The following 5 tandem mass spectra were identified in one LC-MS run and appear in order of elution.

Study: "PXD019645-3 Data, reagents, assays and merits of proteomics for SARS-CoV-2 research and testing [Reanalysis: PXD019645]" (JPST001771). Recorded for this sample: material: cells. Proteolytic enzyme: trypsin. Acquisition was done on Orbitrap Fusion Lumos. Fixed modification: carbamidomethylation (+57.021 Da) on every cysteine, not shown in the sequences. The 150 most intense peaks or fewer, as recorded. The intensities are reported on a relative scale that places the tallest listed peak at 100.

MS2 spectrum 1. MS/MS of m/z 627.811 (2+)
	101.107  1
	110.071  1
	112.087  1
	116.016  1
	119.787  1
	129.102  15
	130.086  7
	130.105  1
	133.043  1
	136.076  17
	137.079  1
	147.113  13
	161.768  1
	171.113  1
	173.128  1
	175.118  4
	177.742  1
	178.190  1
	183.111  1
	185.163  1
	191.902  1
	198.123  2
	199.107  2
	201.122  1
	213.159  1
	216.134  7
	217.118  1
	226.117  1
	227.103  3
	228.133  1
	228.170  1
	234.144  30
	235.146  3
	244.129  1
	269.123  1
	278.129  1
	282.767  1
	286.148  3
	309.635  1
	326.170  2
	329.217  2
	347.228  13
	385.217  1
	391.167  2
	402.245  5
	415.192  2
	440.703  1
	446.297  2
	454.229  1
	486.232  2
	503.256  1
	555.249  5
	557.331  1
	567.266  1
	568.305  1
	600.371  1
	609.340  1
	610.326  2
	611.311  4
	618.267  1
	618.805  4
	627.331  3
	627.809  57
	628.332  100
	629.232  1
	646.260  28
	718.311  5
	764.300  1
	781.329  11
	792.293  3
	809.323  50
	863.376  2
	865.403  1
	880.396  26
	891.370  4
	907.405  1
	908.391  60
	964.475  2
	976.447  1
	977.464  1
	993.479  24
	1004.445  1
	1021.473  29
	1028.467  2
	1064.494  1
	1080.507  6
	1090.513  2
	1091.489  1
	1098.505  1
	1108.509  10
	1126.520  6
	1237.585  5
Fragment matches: 147.113 (y1); 234.144 (y2); 347.228 (y3); 446.297 (y4); 1098.505 (y9); 286.148 (b2); 415.192 (b3); 486.232 (b4); 646.260 (b5); 809.323 (b6); 908.391 (b7); 1021.473 (b8); 1108.509 (b9); 129.102 (y1-H2O); 130.086 (y1-NH3); 216.134 (y2-H2O); 217.118 (y2-NH3); 329.217 (y3-H2O); 1080.507 (y9-H2O); 269.123 (b2-NH3); 792.293 (b6-NH3); 891.370 (b7-NH3); 1004.445 (b8-NH3); 1091.489 (b9-NH3); 618.267 (a5); 781.329 (a6); 880.396 (a7); 993.479 (a8); 618.805 (prec-H2O²⁺); 627.809 (prec²⁺); 173.128 (int. LS-CO); 183.111 (int. LS-H2O); 185.163 (int. VL-CO); 201.122 (int. LS); 213.159 (int. VL); 101.107 (K immonium); 112.087 (R-NH3 immonium); 133.043 (C(cam) immonium); 136.076 (Y immonium); 130.105 (y1-H2O isotope); 137.079 (Y immonium isotope); 235.146 (y2 isotope)
Rank 1: REEACYVLSK (confidence 0.99)
Mods: only the fixed ones
Formula: C53H87N15O18S

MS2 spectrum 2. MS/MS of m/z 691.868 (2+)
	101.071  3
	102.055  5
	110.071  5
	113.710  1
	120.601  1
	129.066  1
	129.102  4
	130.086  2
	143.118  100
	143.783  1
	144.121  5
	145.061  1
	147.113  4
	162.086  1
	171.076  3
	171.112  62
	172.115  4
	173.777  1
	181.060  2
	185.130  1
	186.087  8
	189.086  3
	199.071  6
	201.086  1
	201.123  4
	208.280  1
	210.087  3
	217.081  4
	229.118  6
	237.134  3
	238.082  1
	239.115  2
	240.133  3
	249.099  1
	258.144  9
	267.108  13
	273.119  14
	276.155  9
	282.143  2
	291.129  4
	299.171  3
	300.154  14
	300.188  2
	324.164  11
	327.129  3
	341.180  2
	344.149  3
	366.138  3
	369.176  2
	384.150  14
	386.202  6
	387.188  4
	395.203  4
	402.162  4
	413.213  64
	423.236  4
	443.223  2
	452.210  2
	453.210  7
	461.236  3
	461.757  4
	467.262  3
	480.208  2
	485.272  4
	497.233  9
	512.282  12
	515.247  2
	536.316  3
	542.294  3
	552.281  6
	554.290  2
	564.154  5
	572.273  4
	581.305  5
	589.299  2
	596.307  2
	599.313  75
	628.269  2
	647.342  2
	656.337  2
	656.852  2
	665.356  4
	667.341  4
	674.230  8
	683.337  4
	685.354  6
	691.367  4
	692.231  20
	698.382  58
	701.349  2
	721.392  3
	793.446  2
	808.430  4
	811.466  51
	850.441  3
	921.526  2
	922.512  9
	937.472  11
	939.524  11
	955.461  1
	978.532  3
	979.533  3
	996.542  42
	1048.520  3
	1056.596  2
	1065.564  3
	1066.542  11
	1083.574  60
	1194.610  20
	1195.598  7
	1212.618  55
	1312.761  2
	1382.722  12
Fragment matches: 147.113 (y1); 276.155 (y2); 413.213 (y3); 512.282 (y4); 599.313 (y5); 698.382 (y6); 811.466 (y7); 939.524 (y8); 996.542 (y9); 1083.574 (y10); 542.294 (y10²⁺); 1212.618 (y11); 171.112 (b2); 300.154 (b3); 387.188 (b4); 685.354 (b7); 554.290 (b11²⁺); 129.102 (y1-H2O); 130.086 (y1-NH3); 258.144 (y2-H2O); 395.203 (y3-H2O); 581.305 (y5-H2O); 341.180 (y6-NH3²⁺); 461.757 (y8-NH3²⁺); 978.532 (y9-H2O); 1065.564 (y10-H2O); 1066.542 (y10-NH3); 1194.610 (y11-H2O); 1195.598 (y11-NH3); 647.342 (y12-H2O²⁺); 282.143 (b3-H2O); 369.176 (b4-H2O); 667.341 (b7-H2O); 143.118 (a2); 1382.722 (prec); 145.061 (int. SG); 186.087 (int. GQ); 189.086 (int. ES-CO); 199.071 (int. ES-H2O); 201.123 (int. VE-CO); 217.081 (int. ES); 229.118 (int. VE); 237.134 (int. VH); 239.115 (int. HE-CO); 249.099 (int. HE-H2O); 267.108 (int. HE); 273.119 (int. SGQ); 299.171 (int. GQL); 324.164 (int. SVH); 386.202 (int. SGQL); 402.162 (int. ESGQ); 423.236 (int. VSVH); 453.210 (int. SVHE); 101.071 (Q immonium); 102.055 (E immonium); 110.071 (H immonium); 144.121 (a2 isotope); 172.115 (b2 isotope); 979.533 (y9-H2O isotope)
Rank 1: AVESGQLVSVHEK (confidence 0.99)
Mods: none
Formula: C59H99N17O21

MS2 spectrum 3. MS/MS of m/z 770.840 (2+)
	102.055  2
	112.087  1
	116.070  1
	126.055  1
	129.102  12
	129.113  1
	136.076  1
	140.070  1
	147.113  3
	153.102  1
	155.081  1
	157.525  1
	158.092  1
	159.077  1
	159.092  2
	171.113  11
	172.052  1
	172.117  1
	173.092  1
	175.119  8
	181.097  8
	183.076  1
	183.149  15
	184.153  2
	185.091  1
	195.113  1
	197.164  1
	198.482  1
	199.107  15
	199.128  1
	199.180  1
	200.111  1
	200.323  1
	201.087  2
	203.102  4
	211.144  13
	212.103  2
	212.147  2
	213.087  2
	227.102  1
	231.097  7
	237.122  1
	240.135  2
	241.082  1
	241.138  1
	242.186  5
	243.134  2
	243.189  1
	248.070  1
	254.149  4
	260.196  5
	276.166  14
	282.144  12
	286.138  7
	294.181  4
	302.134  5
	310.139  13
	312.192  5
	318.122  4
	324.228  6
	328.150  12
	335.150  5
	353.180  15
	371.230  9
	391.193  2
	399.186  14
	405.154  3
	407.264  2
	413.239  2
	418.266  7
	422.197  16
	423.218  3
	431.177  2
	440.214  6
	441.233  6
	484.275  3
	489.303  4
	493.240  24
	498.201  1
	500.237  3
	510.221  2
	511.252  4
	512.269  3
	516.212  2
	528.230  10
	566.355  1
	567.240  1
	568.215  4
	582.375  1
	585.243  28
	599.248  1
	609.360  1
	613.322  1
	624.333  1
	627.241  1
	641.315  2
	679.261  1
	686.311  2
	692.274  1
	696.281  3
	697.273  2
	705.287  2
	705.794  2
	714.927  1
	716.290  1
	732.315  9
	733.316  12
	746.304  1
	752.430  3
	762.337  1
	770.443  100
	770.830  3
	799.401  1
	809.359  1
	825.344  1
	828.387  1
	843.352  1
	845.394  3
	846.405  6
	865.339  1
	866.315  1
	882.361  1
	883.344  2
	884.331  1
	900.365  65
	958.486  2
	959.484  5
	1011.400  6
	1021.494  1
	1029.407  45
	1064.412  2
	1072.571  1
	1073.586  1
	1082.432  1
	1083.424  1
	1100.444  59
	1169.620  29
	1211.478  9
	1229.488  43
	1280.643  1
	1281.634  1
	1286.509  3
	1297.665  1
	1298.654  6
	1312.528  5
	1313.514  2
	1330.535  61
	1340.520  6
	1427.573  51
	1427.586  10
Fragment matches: 175.119 (y1); 335.150 (y2); 585.243 (y4); 900.365 (y6); 1029.407 (y7); 1100.444 (y8); 1229.488 (y9); 1330.535 (y10); 1427.586 (y11); 211.144 (b2); 312.192 (b3); 441.233 (b4); 512.269 (b5); 641.315 (b6); 158.092 (y1-NH3); 318.122 (y2-NH3); 405.154 (y3-NH3); 568.215 (y4-NH3); 696.281 (y5-H2O); 882.361 (y6-H2O); 883.344 (y6-NH3); 1011.400 (y7-H2O); 1082.432 (y8-H2O); 1211.478 (y9-H2O); 1312.528 (y10-H2O); 1313.514 (y10-NH3); 705.287 (y11-H2O²⁺); 294.181 (b3-H2O); 423.218 (b4-H2O); 183.149 (a2); 413.239 (a4); 484.275 (a5); 613.322 (a6); 171.113 (int. PT-CO); 173.092 (int. EA-CO); 181.097 (int. PT-H2O); 183.076 (int. EA-H2O); 199.107 (int. PT); 201.087 (int. EA); 203.102 (int. TE-CO); 213.087 (int. TE-H2O); 231.097 (int. TE); 248.070 (int. SC); 302.134 (int. TEA); 310.139 (int. PTE-H2O); 328.150 (int. PTE); 399.186 (int. PTEA); 431.177 (int. TEAE); 516.212 (int. EAEW); 528.230 (int. PTEAE); 102.055 (E immonium); 112.087 (R-NH3 immonium); 129.113 (R immonium); 136.076 (Y immonium); 159.092 (W immonium); 172.117 (int. PT-CO isotope); 184.153 (a2 isotope); 200.111 (int. PT isotope); 212.147 (b2 isotope); 705.794 (y11-H2O²⁺ isotope)
Rank 1: LPTEAEWEYSCR (confidence 0.99)
Mods: only the fixed ones
Formula: C67H97N17O23S
Apparently also in the isolation window: IKEPLLLPEDDTR [z=2] - 242.186 (b2); 276.166 (y2); 371.230 (b3); 391.193 (y3); 732.315 (y6); 845.394 (y7); 958.486 (y8); 1297.665 (y11)

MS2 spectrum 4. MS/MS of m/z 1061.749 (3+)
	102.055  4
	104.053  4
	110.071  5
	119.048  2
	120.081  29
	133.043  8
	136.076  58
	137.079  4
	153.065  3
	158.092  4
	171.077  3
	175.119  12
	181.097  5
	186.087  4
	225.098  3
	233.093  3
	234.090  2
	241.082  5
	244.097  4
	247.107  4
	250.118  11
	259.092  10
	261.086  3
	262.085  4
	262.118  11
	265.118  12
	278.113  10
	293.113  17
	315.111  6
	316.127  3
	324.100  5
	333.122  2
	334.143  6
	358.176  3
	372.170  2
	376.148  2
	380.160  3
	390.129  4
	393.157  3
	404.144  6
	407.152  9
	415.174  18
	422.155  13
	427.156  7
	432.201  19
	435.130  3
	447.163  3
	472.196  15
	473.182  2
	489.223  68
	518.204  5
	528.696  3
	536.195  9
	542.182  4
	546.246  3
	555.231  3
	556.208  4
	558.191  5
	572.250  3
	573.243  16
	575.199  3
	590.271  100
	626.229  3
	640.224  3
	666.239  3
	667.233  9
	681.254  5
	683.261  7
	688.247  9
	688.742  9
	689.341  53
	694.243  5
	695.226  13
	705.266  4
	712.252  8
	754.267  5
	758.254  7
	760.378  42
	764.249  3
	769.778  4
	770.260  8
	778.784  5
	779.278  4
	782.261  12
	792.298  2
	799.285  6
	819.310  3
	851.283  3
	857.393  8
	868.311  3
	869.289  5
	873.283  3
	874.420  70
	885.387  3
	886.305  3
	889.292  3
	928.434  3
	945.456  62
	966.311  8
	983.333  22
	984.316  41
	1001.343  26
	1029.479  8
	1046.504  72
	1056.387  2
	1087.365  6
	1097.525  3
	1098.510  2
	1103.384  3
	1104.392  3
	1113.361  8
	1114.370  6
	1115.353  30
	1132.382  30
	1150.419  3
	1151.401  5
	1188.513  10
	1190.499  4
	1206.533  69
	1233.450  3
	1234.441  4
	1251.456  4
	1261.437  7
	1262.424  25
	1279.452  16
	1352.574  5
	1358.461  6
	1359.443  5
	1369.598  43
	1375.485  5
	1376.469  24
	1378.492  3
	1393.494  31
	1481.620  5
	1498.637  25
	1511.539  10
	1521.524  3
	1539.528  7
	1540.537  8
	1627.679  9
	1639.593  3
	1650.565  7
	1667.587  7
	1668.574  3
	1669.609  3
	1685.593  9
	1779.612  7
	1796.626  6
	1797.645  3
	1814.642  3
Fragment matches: 175.119 (y1); 432.201 (y3); 489.223 (y4); 590.271 (y5); 689.341 (y6); 760.378 (y7); 874.420 (y8); 945.456 (y9); 1046.504 (y10); 1206.533 (y11); 1369.598 (y12); 1498.637 (y13); 1627.679 (y14); 575.199 (b5); 712.252 (b6); 799.285 (b7); 1001.343 (b9); 1132.382 (b10); 1279.452 (b11); 640.224 (b11²⁺); 1393.494 (b12); 778.784 (b13²⁺); 1685.593 (b14); 1814.642 (b15); 158.092 (y1-NH3); 415.174 (y3-NH3); 472.196 (y4-NH3); 573.243 (y5-NH3); 857.393 (y8-NH3); 928.434 (y9-NH3); 1029.479 (y10-NH3); 1188.513 (y11-H2O); 1352.574 (y12-NH3); 1481.620 (y13-NH3); 694.243 (b6-H2O); 695.226 (b6-NH3); 782.261 (b7-NH3); 868.311 (b8-H2O); 869.289 (b8-NH3); 983.333 (b9-H2O); 984.316 (b9-NH3); 1115.353 (b10-NH3); 1261.437 (b11-H2O); 1262.424 (b11-NH3); 1375.485 (b12-H2O); 1376.469 (b12-NH3); 688.247 (b12-H2O²⁺); 1539.528 (b13-NH3); 769.778 (b13-H2O²⁺); 1667.587 (b14-H2O); 1796.626 (b15-H2O); 1104.392 (a10); 1251.456 (a11); 186.087 (int. AN); 225.098 (int. HS); 234.090 (int. CT-CO); 241.082 (int. EE-H2O); 250.118 (int. NY-CO); 259.092 (int. EE); 262.085 (int. CT); 262.118 (int. FN); 265.118 (int. YE-CO); 278.113 (int. NY); 293.113 (int. YE); 315.111 (int. GPC); 324.100 (int. YC); 333.122 (int. CTA); 393.157 (int. MFN); 404.144 (int. YEE-H2O); 422.155 (int. YEE); 427.156 (int. DHSS); 447.163 (int. CTAN); 536.195 (int. NYEE); 102.055 (E immonium); 104.053 (M immonium); 110.071 (H immonium); 120.081 (F immonium); 133.043 (C(cam) immonium); 136.076 (Y immonium); 137.079 (Y immonium isotope); 1540.537 (b13-NH3 isotope)
Rank 1: QDSEDHSSDMFNYEEYCTANAVTGPCR (confidence 0.99)
Mods: only the fixed ones
Formula: C129H187N37O52S3

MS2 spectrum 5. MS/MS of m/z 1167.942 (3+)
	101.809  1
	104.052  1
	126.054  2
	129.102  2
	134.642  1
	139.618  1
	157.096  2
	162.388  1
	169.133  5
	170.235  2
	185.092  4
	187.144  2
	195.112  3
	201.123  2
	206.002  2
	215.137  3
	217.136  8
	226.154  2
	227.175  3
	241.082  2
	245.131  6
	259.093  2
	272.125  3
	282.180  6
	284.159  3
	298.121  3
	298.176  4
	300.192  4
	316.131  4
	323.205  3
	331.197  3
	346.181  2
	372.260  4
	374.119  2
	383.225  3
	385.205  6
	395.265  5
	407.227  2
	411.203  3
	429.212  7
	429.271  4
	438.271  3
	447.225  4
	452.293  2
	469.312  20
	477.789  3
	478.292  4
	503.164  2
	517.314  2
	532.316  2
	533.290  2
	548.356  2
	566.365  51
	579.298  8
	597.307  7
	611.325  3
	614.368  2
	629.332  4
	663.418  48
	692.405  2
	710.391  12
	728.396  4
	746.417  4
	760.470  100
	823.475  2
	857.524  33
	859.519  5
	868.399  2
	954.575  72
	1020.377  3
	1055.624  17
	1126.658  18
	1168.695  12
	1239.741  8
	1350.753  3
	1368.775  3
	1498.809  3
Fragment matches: 372.260 (y3); 469.312 (y4); 566.365 (y5); 663.418 (y6); 760.470 (y7); 857.524 (y8); 954.575 (y9); 477.789 (y9²⁺); 1055.624 (y10); 1126.658 (y11); 1239.741 (y12); 1368.775 (y13); 245.131 (b2); 346.181 (b3); 447.225 (b4); 746.417 (b7); 129.102 (y1-H2O); 429.212 (b4-H2O); 629.332 (b6-H2O); 728.396 (b7-H2O); 217.136 (a2); 157.096 (int. GV); 187.144 (int. TL-CO); 195.112 (int. PP); 201.123 (int. LS); 215.137 (int. TL); 226.154 (int. PK); 227.175 (int. LL); 241.082 (int. EE-H2O); 259.093 (int. EE); 272.125 (int. GVD); 282.180 (int. LSV-H2O); 300.192 (int. LSV); 323.205 (int. PPK); 374.119 (int. DEE); 383.225 (int. IATP); 385.205 (int. LGVD); 503.164 (int. DEEE); 517.314 (int. PPPPK); 614.368 (int. PPPPPK); 104.052 (M immonium); 478.292 (y9²⁺ isotope)
Rank 1: IMTTLSVLLGVDLGSMDEEEEIATPPPPPPPKK (confidence 0.90)
Mods: none
Formula: C156H257N35O51S2